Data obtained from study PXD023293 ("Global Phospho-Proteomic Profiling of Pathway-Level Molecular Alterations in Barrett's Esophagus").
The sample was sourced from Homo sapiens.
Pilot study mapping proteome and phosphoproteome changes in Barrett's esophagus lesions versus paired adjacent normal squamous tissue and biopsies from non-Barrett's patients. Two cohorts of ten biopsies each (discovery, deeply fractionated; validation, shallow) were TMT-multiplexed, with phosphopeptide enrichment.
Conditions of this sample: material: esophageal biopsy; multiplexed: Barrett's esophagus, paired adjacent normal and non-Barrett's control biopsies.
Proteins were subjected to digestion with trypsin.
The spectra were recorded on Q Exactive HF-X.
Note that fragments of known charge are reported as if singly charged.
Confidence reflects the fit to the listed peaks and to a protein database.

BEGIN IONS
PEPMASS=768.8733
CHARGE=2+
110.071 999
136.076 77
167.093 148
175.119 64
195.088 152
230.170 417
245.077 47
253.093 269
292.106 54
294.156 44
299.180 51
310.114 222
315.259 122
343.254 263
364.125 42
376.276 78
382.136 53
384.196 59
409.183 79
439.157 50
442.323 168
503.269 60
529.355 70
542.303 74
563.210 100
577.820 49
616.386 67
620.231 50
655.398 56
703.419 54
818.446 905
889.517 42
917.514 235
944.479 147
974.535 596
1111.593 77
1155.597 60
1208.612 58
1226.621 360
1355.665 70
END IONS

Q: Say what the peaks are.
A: 563.210 y4; 620.231 y5 +G; 343.254 b1 +[TMT6plex]-I; 442.323 b2 +V; 529.355 b3 +S; 616.386 b4 +S; 703.419 b5 +S; 818.446 b6 +D; 917.514 b7 +V; 974.535 b8 +G; 1111.593 b9 +H; 1226.621 b10 +D; 1355.665 b11 +E; 1208.612 b10-H2O; 315.259 a1; 889.517 a7; 167.093 int. GH-CO; 195.088 int. GH; 245.077 int. DE; 253.093 int. HD; 294.156 int. VGH; 310.114 int. GHD; 364.125 int. HDE-H2O; 382.136 int. HDE; 409.183 int. DVGH; 439.157 int. GHDE; 110.071 immonium H; 136.076 immonium Y; 230.170 intact tag

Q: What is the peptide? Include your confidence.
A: [TMT6plex]-IVSSSDVGHDEY, 99%

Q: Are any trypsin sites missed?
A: No missed cleavages.